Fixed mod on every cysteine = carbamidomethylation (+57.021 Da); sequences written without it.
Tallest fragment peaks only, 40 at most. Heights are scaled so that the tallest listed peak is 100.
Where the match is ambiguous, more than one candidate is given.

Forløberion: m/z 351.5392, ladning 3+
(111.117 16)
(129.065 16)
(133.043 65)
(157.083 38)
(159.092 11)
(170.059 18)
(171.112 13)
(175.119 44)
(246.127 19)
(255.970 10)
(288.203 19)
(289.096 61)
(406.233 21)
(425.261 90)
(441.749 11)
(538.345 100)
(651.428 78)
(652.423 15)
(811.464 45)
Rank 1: LGACLLHIR - very strong, 99%
PTMs: only the fixed ones; Chemical formula: C46H81N15O11S; Calculated mass: 1051.5961 Da; Share of listed intensity explained: 82%; Cleavages seen: 7 of 8; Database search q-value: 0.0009; Precursor neutral mass: 1051.596 Da
Peak annotations:
- int(GA), 129.065
- imm. C(cam), 133.043
- b2, 171.112
- y1, 175.119
- y2, 288.203
- int(GAC), 289.096
- y6^2, 406.233
- y3, 425.261
- y7^2, 441.749
- y4, 538.345
- y5, 651.428
- y6, 811.464

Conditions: Proteolysis: trypsin. The instrument used was Q Exactive Plus.